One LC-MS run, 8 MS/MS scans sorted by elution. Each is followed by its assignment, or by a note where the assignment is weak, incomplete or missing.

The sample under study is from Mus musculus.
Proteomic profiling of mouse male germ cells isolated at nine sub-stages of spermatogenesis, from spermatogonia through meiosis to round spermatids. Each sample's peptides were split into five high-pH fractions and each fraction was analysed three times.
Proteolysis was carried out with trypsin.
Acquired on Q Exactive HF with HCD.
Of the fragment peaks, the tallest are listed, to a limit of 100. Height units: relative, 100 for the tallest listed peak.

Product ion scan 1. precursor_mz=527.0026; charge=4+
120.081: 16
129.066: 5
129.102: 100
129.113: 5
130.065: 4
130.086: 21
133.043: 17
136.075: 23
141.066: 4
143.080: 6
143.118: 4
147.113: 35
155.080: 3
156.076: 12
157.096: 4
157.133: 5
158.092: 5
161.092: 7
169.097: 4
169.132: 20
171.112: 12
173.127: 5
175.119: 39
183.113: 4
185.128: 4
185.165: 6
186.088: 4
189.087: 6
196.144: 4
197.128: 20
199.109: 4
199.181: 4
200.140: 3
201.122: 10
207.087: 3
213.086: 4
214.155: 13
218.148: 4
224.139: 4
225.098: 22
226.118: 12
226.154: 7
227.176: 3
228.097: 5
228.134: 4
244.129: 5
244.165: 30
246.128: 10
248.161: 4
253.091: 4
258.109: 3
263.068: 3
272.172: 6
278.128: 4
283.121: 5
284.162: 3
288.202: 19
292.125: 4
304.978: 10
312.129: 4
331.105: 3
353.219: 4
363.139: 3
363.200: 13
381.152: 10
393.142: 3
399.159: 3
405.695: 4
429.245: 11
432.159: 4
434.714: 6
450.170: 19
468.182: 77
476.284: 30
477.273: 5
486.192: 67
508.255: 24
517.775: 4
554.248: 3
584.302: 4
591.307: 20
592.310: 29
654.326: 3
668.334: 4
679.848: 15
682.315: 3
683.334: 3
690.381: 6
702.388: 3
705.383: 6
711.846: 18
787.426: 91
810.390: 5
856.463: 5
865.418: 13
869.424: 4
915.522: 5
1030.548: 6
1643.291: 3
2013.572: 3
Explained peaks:
- Imm-R, 129.113
- y_1-NH3, 158.092
- y_1, 175.119
- b_2-H2O, 207.087
- b_2, 225.098
- internal VSG-H2O, 226.118
- internal VSG, 244.129
- b_6-H2O 2+, 283.121
- internal SPV, 284.162
- b_6 2+, 292.125
- b_3, 312.129
- y_3, 363.200
- b_4-H2O, 381.152
- internal SGTM[+15.9949], 393.142
- b_4, 399.159
- b_5-H2O, 468.182
- y_4, 476.284
- b_5, 486.192
- y_5, 591.307
- y_5 isotope, 592.310
- y_12 2+, 668.334
- y_13-CH4SO 2+, 679.848
- b_7, 682.315
- y_6, 690.381
- y_13 2+, 711.846
- y_7, 787.426
- y_8, 915.522
- y_9, 1030.548
Assignment: HSSSSPVSGTM[+15.9949]DKPVDLSTR at M+1 (0.99)

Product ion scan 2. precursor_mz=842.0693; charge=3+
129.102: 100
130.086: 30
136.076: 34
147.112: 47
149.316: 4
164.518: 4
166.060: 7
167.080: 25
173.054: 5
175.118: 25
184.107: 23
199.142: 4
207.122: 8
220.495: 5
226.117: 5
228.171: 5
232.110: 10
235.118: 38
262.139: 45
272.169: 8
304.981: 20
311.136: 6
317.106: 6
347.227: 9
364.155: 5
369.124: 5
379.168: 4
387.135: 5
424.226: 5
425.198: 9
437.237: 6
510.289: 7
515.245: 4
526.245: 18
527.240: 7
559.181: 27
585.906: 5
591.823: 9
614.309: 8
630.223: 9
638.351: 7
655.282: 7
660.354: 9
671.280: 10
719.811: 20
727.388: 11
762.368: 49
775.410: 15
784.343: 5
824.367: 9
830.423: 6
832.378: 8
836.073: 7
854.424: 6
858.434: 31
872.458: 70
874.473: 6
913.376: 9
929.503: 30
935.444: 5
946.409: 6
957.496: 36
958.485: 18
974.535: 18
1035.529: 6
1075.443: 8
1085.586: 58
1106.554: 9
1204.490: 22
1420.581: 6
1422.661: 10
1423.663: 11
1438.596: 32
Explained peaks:
- y_1-H2O, 129.102
- y_1-NH3, 130.086
- Imm-Y, 136.076
- y_1, 147.112
- y_2, 262.139
- y_3, 425.198
- b_4, 515.245
- y_4, 526.245
- b_10 2+, 591.823
- b_5, 614.309
- y_5, 655.282
- b_11 2+, 660.354
- y_10 2+, 671.280
- y_11 2+, 719.811
- b_6, 727.388
- y_13-H2O 2+, 824.367
- prec-NH3 3+, 836.073
- b_7, 858.434
- a_8, 929.503
- y_7, 946.409
- b_8, 957.496
- y_8, 1075.443
- b_9, 1085.586
- y_9, 1204.490
- y_11-H2O, 1420.581
- y_11, 1438.596
Assignment: RPTC[+57.0215]VIMVKPHEEYQETYDK at M+1 (0.99)

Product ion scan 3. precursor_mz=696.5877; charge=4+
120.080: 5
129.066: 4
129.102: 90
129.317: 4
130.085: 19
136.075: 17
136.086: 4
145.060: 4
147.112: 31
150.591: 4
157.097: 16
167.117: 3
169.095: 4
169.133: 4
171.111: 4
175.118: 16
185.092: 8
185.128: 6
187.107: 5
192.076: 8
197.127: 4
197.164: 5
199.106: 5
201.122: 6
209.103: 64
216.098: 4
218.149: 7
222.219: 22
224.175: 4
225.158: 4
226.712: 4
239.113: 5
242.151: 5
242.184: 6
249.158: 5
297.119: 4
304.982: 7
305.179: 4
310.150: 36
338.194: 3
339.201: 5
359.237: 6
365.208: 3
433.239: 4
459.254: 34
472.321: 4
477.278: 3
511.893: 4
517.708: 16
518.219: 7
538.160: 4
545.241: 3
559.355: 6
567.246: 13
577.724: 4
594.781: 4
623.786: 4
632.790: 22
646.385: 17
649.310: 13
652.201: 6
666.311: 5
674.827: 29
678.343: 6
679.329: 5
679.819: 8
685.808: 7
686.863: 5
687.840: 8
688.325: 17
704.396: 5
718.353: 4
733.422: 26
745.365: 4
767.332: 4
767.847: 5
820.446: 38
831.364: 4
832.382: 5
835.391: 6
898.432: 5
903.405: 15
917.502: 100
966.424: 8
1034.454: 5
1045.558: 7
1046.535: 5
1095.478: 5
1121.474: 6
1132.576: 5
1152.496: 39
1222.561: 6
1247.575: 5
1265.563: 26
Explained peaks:
- Imm-F, 120.080
- y_1, 175.118
- b_2, 209.103
- internal GAS, 216.098
- b_3, 310.150
- y_3, 359.237
- y_9 2+, 459.254
- y_4, 472.321
- y_5, 559.355
- y_6, 646.385
- y_7, 733.422
- b_15-H2O 2+, 767.332
- y_8, 820.446
- y_9, 917.502
- y_11, 1045.558
Assignment: AHTPEHFSGKEDGASVSGAPSSSSLLAR at M+1 (0.90)

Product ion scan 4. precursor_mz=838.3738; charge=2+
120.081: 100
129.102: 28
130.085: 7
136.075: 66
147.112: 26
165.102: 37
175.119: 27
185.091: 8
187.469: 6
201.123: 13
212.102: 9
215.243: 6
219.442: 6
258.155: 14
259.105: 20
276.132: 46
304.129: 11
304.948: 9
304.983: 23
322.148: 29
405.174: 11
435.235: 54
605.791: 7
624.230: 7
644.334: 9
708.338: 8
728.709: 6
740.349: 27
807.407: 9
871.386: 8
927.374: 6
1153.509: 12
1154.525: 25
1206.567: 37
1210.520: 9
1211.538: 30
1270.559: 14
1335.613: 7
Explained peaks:
- Imm-F, 120.081
- Imm-Y, 136.075
- y_1, 175.119
- internal PS, 185.091
- internal SL, 201.123
- y_2-CH4SO, 258.155
- b_2-NH3, 259.105
- b_2, 276.132
- y_2, 322.148
- b_3, 405.174
- y_6-CH4SO, 644.334
- y_6, 708.338
- y_7, 871.386
- y_11-CH4SO, 1206.567
- y_11, 1270.559
- y_12-CH4SO, 1335.613
Assignment: FQEPSSQYSLADM[+15.9949]R at M+1 (0.80)

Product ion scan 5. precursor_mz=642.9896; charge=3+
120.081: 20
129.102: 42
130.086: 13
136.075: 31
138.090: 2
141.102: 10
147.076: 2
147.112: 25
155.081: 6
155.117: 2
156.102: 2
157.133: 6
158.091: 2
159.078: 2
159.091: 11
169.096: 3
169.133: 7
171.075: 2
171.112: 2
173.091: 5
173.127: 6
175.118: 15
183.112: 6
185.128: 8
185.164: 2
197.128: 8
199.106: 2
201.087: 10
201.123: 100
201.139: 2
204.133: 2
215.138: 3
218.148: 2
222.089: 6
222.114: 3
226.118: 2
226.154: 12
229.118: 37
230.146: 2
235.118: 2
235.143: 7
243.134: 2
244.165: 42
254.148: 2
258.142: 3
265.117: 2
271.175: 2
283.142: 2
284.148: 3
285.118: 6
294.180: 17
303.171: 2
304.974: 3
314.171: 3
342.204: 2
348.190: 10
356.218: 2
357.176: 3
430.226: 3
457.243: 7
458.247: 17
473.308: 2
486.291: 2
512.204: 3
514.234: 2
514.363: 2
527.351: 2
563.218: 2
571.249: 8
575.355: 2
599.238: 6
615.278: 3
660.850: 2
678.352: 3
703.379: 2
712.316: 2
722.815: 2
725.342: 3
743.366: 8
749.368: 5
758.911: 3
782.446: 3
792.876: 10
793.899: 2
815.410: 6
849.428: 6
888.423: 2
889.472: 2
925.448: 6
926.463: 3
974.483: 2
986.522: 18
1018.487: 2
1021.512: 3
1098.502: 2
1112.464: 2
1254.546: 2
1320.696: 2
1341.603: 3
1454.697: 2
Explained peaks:
- y_1-H2O, 129.102
- y_1-NH3, 130.086
- y_1, 147.112
- Imm-W, 159.091
- a_2, 201.123
- y_2-H2O, 226.154
- b_2, 229.118
- y_2, 244.165
- b_3, 342.204
- y_4, 473.308
- internal PWTET, 615.278
- internal PWTETK, 743.366
- y_13 2+, 749.368
- y_14 2+, 792.876
- y_15 2+, 849.428
- y_7, 889.472
- y_8, 986.522
Assignment: DLLSSEGTHPWTETKPK at M+1 (0.99)

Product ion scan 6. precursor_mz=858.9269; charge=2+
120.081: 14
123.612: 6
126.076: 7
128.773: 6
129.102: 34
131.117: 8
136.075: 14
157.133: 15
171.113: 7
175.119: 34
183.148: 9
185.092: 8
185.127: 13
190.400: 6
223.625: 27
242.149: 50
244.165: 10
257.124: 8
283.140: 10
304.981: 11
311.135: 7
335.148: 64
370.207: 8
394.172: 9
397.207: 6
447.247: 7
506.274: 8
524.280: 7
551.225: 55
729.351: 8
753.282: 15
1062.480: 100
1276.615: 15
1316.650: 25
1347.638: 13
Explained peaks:
- y_1, 175.119
- b_2, 242.149
- internal QQ, 257.124
- y_2, 335.148
- b_3, 370.207
- b_5-H2O, 524.280
- y_4, 551.225
- y_13-H2O 2+, 729.351
- y_6, 753.282
- y_9, 1062.480
- y_11, 1276.615
- y_12, 1347.638
Assignment: LQQATLPIVSN[+0.9840]TDC[+57.0215]R (0.98)

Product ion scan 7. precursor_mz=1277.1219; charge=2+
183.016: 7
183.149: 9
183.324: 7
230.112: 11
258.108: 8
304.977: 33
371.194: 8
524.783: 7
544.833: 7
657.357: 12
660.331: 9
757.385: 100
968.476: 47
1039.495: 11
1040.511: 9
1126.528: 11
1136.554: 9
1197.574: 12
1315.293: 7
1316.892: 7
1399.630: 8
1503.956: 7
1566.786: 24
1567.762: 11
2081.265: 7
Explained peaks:
- a_2, 230.112
- b_2, 258.108
- b_3, 371.194
- y_8, 660.331
- y_9, 757.385
- y_11, 968.476
- b_9, 1040.511
- y_13, 1126.528
- b_10-NH3, 1136.554
- y_14, 1197.574
- b_15-H2O, 1566.786
- b_15-NH3, 1567.762
Assignment: QEIQEGQINIAMASAPNPPSSGAGGK at M+1 (0.90)

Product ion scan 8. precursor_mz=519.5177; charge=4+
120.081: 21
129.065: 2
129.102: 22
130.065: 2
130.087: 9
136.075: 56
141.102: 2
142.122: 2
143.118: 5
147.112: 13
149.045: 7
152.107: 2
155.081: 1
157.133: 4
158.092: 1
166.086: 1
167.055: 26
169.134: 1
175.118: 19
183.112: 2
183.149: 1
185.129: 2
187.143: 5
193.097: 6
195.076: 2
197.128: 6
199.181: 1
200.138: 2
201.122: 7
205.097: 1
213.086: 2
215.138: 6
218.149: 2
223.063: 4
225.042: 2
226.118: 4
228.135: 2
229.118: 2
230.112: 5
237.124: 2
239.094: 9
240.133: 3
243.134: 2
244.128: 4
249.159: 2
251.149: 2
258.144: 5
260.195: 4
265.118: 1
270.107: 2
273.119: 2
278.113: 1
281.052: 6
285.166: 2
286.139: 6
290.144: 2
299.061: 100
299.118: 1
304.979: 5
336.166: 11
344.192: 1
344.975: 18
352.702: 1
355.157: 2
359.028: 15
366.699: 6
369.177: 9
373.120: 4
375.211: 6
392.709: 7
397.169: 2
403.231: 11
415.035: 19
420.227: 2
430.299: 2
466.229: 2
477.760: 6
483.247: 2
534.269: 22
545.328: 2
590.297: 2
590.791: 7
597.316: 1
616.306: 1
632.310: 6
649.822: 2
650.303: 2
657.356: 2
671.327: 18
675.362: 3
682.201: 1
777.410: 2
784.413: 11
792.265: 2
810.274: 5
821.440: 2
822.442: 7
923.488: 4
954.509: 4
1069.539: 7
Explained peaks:
- Imm-Y, 136.075
- y_1-NH3, 158.092
- y_1, 175.118
- b_2-H2O, 226.118
- b_2, 244.128
- y_2-NH3, 273.119
- internal N[+0.9840]GI, 286.139
- y_2, 290.144
- y_5 2+, 336.166
- y_6 2+, 392.709
- y_3, 403.231
- y_8 2+, 477.760
- b_4-H2O, 483.247
- y_4, 534.269
- y_10-H2O 2+, 590.297
- y_10-NH3 2+, 590.791
- b_5-NH3, 597.316
- y_11 2+, 649.822
- y_5, 671.327
- b_6, 777.410
- y_6, 784.413
- y_8, 954.509
- y_9, 1069.539
Assignment: KDKELYTQN[+0.9840]GILHMLDR (0.90)